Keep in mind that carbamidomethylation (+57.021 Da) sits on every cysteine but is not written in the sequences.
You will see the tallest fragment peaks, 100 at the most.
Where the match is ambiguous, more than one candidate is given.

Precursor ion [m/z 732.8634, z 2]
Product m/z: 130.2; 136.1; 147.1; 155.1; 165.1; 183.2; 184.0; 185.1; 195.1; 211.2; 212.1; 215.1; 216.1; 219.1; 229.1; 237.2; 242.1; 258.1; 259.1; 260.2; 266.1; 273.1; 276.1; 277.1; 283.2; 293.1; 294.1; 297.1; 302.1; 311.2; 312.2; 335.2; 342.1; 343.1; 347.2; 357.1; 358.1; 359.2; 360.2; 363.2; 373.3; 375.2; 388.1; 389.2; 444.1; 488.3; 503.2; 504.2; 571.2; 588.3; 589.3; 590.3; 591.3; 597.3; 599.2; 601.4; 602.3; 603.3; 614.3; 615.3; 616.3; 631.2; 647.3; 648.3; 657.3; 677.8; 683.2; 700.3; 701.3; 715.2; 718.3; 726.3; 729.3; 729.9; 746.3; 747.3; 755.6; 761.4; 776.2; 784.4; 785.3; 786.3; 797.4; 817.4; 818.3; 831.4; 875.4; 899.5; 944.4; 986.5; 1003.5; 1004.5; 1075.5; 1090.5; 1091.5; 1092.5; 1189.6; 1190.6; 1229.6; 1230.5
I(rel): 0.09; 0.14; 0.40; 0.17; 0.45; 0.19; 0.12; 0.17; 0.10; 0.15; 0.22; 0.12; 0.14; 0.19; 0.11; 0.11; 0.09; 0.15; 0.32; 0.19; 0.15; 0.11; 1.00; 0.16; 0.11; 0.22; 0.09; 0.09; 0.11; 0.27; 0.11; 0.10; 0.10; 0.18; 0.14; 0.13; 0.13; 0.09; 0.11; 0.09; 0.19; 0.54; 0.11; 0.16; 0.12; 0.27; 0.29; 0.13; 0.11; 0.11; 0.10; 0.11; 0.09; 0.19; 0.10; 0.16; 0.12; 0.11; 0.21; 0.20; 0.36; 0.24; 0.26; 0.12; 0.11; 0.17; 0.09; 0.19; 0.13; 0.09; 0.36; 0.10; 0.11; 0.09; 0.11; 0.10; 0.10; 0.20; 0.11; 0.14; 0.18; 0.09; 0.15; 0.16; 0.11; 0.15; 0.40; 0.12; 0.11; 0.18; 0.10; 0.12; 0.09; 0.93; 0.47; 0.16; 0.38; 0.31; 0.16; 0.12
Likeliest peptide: M(+15.99)QVSQNCLDLIK
Match confidence: confident, 99%
Other candidates: nothing close
Error: +0.7 ppm; Matched intensity: 37%; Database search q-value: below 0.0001; Order not shown by the fragments: M1-Q2
Identified fragments: y1 at 147.1 | b2-H2O at 258.1 | b2-NH3 at 259.1 | y2 at 260.2 | b2 at 276.1 | a3 at 347.2 | b3-H2O at 357.1 | b3-NH3 at 358.1 | y3 at 373.3 | b3 at 375.2 | b4-H2O at 444.1 | y4 at 488.3 | b5 at 590.3 | y5 at 601.4 | y6 at 761.4 | y7 at 875.4 | y8-NH3 at 986.5 | y8 at 1003.5 | y9 at 1090.5 | y9 isotope at 1091.5 | y10 at 1189.6 | y10 isotope at 1190.6

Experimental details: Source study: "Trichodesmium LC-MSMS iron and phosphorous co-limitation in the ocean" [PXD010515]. The sample was obtained from Trichodesmium erythraeum IMS101. Sample conditions: strain: IMS101. Proteins were subjected to digestion with trypsin. Run on Orbitrap Fusion. Fragments were measured at unit resolution, so match them within 0.5 m/z.